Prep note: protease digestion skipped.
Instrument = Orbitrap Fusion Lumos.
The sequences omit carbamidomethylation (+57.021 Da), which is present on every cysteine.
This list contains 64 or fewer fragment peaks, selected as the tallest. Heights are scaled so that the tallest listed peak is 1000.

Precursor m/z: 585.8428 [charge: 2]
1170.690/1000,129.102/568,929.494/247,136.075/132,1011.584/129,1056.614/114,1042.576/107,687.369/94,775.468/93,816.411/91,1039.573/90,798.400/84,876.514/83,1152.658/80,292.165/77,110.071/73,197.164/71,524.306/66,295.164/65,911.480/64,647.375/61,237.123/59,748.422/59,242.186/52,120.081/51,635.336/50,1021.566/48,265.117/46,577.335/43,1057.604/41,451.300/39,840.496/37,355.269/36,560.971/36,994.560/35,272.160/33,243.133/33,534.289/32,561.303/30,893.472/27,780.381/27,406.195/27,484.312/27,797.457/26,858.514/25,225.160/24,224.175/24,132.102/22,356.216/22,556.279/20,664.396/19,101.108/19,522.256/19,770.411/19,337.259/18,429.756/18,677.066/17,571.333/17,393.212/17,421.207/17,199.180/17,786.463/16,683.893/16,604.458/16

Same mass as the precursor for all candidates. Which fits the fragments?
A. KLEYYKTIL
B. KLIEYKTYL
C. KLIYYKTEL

Which one? B, KLIEYKTYL.

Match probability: 0.99
Annotated peaks: 929.494 -> y7; 136.075 -> immonium Y; 1011.584 -> a8; 1042.576 -> y8; 687.369 -> y5; 775.468 -> b6; 816.411 -> y6; 1039.573 -> b8; 798.400 -> y6-H2O; 876.514 -> b7; 524.306 -> y4; 295.164 -> y2; 911.480 -> y7-H2O; 647.375 -> b5; 242.186 -> b2; 1021.566 -> b8-H2O; 355.269 -> b3; 534.289 -> int(IEYK); 406.195 -> int(IEY); 484.312 -> b4; 225.160 -> b2-NH3; 224.175 -> b2-H2O; 132.102 -> y1; 356.216 -> int(LIE); 101.108 -> a1; 522.256 -> int(EYKT); 337.259 -> b3-H2O; 429.756 -> b7-H2O^2+; 393.212 -> int(YKT); 421.207 -> int(EYK)